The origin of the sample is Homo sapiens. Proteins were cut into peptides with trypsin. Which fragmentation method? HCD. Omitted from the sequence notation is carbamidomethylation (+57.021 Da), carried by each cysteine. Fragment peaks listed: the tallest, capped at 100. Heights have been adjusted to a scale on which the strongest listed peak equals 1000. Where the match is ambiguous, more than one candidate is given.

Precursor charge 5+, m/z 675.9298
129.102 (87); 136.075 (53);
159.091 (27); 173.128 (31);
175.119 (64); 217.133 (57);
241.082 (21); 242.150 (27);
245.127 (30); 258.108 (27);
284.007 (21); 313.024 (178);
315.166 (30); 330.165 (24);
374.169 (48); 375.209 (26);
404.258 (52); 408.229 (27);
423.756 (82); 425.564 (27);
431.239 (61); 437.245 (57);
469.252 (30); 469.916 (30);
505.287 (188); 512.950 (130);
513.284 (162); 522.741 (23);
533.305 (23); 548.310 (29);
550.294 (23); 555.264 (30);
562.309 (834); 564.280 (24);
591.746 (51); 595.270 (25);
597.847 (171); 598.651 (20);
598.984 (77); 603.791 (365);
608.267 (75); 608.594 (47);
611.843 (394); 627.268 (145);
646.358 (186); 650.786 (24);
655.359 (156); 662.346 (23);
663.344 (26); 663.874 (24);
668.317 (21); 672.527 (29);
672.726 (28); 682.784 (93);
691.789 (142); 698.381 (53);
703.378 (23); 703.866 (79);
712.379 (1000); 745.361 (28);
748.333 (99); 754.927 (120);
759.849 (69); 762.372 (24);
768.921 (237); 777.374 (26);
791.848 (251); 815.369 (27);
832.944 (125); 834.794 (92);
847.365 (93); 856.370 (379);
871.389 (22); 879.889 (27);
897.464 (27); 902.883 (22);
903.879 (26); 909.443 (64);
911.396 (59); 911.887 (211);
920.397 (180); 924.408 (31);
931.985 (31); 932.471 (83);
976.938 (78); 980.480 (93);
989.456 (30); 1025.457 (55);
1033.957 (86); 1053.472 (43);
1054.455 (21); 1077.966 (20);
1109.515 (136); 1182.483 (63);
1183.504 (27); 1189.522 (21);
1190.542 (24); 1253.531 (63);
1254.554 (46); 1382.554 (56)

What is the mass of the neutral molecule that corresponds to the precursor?
Multiplying (m/z − 1.00728) by 5 gives a neutral mass of 3374.613 Da.

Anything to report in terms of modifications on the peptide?
Yes. Present: oxidation on M22.

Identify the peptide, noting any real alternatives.
RRHPVTVYNVSNLQESLEAEEM(ox)DEETKR [99%]

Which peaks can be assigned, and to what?
712.379 b12++ | 562.309 b9++ | 611.843 b10++ | 856.370 y14++ | 791.848 y13++ | 768.921 b13++ | 911.887 y15-NH3++ | 505.287 b8++ | 646.358 b11-H2O++ | 920.397 y15++ | 513.284 b13+++ isotope | 655.359 b11++ | 627.268 y10++ | 691.789 y11++ | 512.950 b13+++ | 832.944 b14++ | 748.333 y12++ | 847.365 y14-H2O++ | 682.784 y11-H2O++ | 1033.957 y17++ | 932.471 b16-NH3++ | 423.756 b7++ | 703.866 b12-NH3++ | 976.938 y16++ | 759.849 y13-CH4SO++ | 175.119 y1+ | 1253.531 y10+ | 1182.483 y9+ | 911.396 y15-H2O++ | 437.245 b11+++ | 1025.457 y17-NH3++ | 136.075 imm. Y | 404.258 y3+ | 591.746 y9++ | 931.985 b16-H2O++ | 924.408 y7+ | 989.456 y8-CH4SO+ | 315.166 internal-SNL | 672.527 precursor-NH3^5 | 672.726 precursor-NH3^5 isotope | 258.108 internal-QE | 897.464 b15++ | 242.150 internal-LQ | 408.229 b10+++ | 777.374 y6+ | 375.209 b9+++ | 595.270 y10-CH4SO++ | 330.165 internal-ESL | 662.346 y5+ | 703.378 b12-H2O++ | 533.305 y4+ | 598.651 b15+++

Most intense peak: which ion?
m/z 712.379 is due to b12++, that is, the first 12 residues (RRHPVTVYNVSN), charge 2+.

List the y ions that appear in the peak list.
y1, y3, y4, y5, y6, y7, y9, y10, y11, y12, y13, y14, y15, y16 and y17.

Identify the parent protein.
Zinc finger FYVE domain-containing protein 1 (ZFYVE1, Q9HBF4), residues 114 to 141.